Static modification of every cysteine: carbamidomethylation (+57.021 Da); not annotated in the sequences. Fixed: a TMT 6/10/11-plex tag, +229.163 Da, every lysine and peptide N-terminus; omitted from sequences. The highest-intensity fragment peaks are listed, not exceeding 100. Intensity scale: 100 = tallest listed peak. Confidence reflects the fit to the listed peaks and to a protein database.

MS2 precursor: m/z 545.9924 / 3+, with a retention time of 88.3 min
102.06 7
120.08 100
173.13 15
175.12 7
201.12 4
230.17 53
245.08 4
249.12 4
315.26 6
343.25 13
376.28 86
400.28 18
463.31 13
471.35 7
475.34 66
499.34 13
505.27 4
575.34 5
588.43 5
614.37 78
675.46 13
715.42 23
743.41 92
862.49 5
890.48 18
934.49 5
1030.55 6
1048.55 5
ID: IGVDEFASLVK - confident, 99%
Calculated mass: 1634.9649 Da; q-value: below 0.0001; Source protein: Parvalbumin (pvalb3, Q7ZT36); Protein positions: 98-108
Peak assignments:
  120.08 imm. F
  743.41 b5
  376.28 y1
  614.37 b4
  475.34 y2
  230.17 tag ion
  715.42 a5
  400.28 b2
  890.48 b6
  173.13 int(SL-CO)
  675.46 y4
  343.25 b1
  499.34 b3
  471.35 a3
  102.06 imm. E
  1030.55 b8-H2O
  315.26 a1
  862.49 a6
  588.43 y3
  1048.55 b8
  201.12 int(SL)
  245.08 int(DE)

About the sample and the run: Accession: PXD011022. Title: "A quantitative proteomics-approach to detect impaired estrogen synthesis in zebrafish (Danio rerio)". This one is from Danio rerio. Conditions of this sample: material: testis; time: 21 days exposure. Enzymatic digestion was performed using trypsin. Run on Q Exactive.